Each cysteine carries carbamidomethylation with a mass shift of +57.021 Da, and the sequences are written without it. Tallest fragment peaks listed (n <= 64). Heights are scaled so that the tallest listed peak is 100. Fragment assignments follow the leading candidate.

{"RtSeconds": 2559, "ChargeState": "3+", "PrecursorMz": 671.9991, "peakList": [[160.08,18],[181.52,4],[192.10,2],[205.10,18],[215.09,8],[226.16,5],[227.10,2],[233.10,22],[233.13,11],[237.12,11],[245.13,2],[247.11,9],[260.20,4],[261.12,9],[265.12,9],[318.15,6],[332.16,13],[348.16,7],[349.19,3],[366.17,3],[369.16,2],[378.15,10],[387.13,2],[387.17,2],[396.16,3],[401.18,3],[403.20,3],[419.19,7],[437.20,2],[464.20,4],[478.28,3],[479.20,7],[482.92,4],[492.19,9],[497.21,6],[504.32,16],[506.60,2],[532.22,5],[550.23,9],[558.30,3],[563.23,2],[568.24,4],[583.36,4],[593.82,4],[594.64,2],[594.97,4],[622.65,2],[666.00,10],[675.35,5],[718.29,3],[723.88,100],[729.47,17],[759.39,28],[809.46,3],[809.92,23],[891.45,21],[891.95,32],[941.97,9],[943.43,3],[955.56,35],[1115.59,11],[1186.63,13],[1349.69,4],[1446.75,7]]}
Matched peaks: 260.20 y2, 504.32 y4, 729.47 y6, 955.56 y8, 478.28 y8++, 1115.59 y9, 558.30 y9++, 1186.63 y10, 593.82 y10++, 1349.69 y11, 675.35 y11++, 1446.75 y12, 723.88 y12++, 759.39 y13++, 809.92 y14++, 891.45 y15++, 594.64 y15+++, 941.97 y16++, 233.10 b2, 396.16 b3, 497.21 b4, 568.24 b5, 215.09 b2-H2O, 378.15 b3-H2O, 479.20 b4-H2O, 550.23 b5-H2O, 205.10 a2, 666.00 prec-H2O+++, 226.16 int. PK, 227.10 int. PE, 233.13 int. PY-CO, 237.12 int. TY-CO, 245.13 int. PF, 247.11 int. TY-H2O, 261.12 int. PY, 265.12 int. TY, 332.16 int. APY, 348.16 int. TYT-H2O, 366.17 int. TYT, 387.13 int. CPE, 403.20 int. APYA, 437.20 int. TYTA, 492.19 int. PYAC, 583.36 int. PKPFL, 718.29 int. PYACPE, 594.97 y15+++ isotope, 891.95 y15++ isotope
Likeliest peptide: MTYTAPYACPEPKPFLK (99%)
Monoisotopic mass: 2012.9740 Da
Precursor mass error: +0.7 ppm
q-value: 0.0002
Source protein: Flagellar associated protein (CHLRE_12g536600v5, A0A2K3D574)
Protein positions: 1186-1202
Species: Chlamydomonas reinhardtii
Neutral mass: 2012.975 Da

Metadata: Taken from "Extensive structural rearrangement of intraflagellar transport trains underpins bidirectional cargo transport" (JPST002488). The sample was obtained from Chlamydomonas reinhardtii. Sample conditions: strain: CC-4422 (dhc1b-3, mt+); genotype: dhc1b-3 temperature-sensitive dynein-2 heavy chain mutant; material: cilia; treatment: 34 °C for 10 hours, in situ DSSO cross-linking; medium: Tris-acetate-phosphate (TAP); extract: DSSO cross-linked peptides, size exclusion chromatography fraction; fraction: SEC C4. Enzymatic digestion was performed using trypsin. Instrument used: Orbitrap Eclipse.